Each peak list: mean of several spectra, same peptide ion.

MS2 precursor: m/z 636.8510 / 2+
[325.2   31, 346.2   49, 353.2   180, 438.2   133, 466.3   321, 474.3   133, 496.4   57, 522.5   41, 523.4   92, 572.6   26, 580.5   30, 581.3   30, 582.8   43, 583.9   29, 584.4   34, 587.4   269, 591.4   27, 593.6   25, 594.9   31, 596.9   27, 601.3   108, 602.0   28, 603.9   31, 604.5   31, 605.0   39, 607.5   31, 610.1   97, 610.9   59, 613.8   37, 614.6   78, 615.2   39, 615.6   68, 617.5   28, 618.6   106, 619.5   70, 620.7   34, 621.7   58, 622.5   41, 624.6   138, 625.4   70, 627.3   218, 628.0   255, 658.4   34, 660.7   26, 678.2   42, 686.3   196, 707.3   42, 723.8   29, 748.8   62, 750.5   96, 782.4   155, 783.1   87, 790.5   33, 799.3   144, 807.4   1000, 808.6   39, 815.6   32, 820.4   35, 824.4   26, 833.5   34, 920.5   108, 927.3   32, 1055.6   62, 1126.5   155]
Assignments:
y3 +QAK 346.2
y4 +Q 474.3
y5 +L 587.4
y6 +Y 750.5
y7 +G 807.4
y8 +I 920.5
b4 353.2
b5 +I 466.3
b6 +G 523.4
b7 +Y 686.3
b8 +L 799.3
b10 +QQ 1055.6
b11 +A 1126.5
y7-NH3 790.5
b8-NH3 782.4
a4 325.2
a5 438.2
parent-H2O(2+) 628.0
y7+i 808.6
Interpretation: Q[-17.0265]GLAIGYLQQAK
Confidence: 99%
Formula: C58H93N15O17 | Calculated monoisotopic mass: 1271.6874 Da | Share of listed intensity explained: 60% | Backbone bonds with an ion: 8 of 11 | Protein match: Vacuolar protein-sorting protein bro1 (bro1, O13783) | Location: 265-276 | Protein's organism: Schizosaccharomyces pombe

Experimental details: The biological source of the sample is Schizosaccharomyces pombe. The peptide ions were fragmented by CID. Low-resolution MS/MS; allow 0.5 m/z on fragment masses.